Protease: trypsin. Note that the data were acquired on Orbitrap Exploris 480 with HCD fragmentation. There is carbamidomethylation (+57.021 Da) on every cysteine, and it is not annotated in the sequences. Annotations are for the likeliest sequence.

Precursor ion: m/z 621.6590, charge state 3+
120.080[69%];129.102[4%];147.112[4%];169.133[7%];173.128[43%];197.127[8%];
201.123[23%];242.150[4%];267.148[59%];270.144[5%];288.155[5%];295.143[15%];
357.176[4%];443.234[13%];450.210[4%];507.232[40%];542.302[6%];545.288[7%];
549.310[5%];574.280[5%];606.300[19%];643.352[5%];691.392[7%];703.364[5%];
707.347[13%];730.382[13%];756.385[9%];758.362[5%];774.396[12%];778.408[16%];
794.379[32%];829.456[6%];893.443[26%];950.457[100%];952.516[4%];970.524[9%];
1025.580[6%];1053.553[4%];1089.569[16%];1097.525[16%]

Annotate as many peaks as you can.
169.133 (internal PV-CO); 173.128 (a(2)); 197.127 (internal PV); 201.123 (b(2)); 242.150 (internal LQ); 270.144 (b(3)-H2O); 288.155 (b(3)); 295.143 (y(5)-NH3++); 357.176 (b(4)-H2O); 443.234 (y(4)-CH4SO); 450.210 (y(3)); 507.232 (y(4)); 542.302 (y(5)-CH4SO); 545.288 (y(10)++); 606.300 (y(5)); 643.352 (y(6)-CH4SO); 703.364 (b(7)); 707.347 (y(6)); 730.382 (y(7)-CH4SO); 756.385 (b(8)-H2O); 774.396 (b(8)); 794.379 (y(7)); 893.443 (y(8)); 970.524 (b(10)); 1089.569 (y(10))

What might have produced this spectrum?
SLSSSLQAPVVSTVGM(ox)QR
Conf.: confident, 99%
Close rivals: nothing close

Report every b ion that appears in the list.
b2, b3, b7, b8 and b10.

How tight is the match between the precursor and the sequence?
From the calculated m/z, 621.6595, an error of -0.9 ppm follows.

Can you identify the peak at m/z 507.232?
The ion y(4) gives the peak at m/z 507.232; it corresponds to the last 4 residues (GMQR), charge 1+.